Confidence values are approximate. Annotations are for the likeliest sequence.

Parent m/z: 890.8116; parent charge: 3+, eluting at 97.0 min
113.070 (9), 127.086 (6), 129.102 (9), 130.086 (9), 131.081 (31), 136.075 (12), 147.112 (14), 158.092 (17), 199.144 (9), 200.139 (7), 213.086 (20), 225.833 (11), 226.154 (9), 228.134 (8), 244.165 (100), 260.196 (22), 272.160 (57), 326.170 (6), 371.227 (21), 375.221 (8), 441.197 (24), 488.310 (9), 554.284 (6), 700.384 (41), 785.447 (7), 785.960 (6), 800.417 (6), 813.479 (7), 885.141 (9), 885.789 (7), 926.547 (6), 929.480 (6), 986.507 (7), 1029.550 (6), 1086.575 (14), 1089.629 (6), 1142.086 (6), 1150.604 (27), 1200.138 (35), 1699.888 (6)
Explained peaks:
147.112: y1
260.196: y2
375.221: y3
488.310: y4
700.384: y6
813.479: y7
926.547: y8
1089.629: y9
785.447: y13^2
1029.550: y17^2
1086.575: y18^2
1150.604: y19^2
1200.138: y20^2
272.160: b2
371.227: b3
929.480: b15^2
129.102: y1-H2O
130.086: y1-NH3
1142.086: y19-NH3^2
131.081: a1
244.165: a2
885.141: parent-NH3^3
200.139: internal VQ-CO
213.086: internal PD
228.134: internal VQ
326.170: internal IPD
441.197: internal PDID
554.284: internal PDIDL
136.075: imm(Y)
Proposed sequence: (cam)-TLVQNNC(cam)LTRPNIYLIPDIDLK
Match confidence: 0.65

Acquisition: Species: Homo sapiens. Sample details: strain: Expi293F; material: purified recombinant PBAF complex bound to acetylated nucleosome; treatment: DSS cross-linking with ADP-BeF3. The proteins were cleaved with trypsin. The instrument in this experiment was Q Exactive; ions were fragmented by HCD.